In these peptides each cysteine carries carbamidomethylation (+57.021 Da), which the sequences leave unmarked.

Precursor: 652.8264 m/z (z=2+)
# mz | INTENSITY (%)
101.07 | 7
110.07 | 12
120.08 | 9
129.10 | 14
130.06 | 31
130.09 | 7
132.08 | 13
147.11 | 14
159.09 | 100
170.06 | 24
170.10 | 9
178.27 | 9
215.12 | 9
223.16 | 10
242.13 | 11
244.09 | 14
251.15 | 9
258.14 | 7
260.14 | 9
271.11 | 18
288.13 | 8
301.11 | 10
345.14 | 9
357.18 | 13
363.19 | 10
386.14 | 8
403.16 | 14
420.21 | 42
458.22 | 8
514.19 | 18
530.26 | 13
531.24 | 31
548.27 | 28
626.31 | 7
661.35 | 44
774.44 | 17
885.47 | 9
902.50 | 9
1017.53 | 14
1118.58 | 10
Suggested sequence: WTDQLLQGSEK
Probability correct: 0.99
Modified residues: none
Theoretical neutral mass: 1303.6408 Da
Precursor error: -2.0 ppm
Matched intensity: 71%
Cleavages seen: 9 of 10
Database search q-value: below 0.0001
Measured neutral mass: 1303.638 Da
Peptide ends: one end was not made by the enzyme
Peak annotations:
ion	m/z
y1 +K	147.11
y3 +SE	363.19
y4 +G	420.21
y5 +Q	548.27
y6 +L	661.35
y7 +L	774.44
y8 +Q	902.50
y9 +D	1017.53
y10 +T	1118.58
b2 +WT	288.13
b3 +D	403.16
y1-H2O	129.10
y1-NH3	130.09
y2-H2O	258.14
y5-H2O	530.26
y5-NH3	531.24
y8-NH3	885.47
b4-NH3	514.19
a2	260.14
internal DQ	244.09
internal TDQ	345.14
internal DQL	357.18
internal TDQL	458.22
imm. Q	101.07
imm. W	159.09

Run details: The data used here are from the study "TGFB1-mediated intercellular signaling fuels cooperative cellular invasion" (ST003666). This one is from Homo sapiens. Conditions of this sample: material: conditioned medium; strain: leader subpopulation. The sample was digested using trypsin. How were the spectra acquired? On Thermo Orbitrap Fusion Lumos Tribrid, using HCD.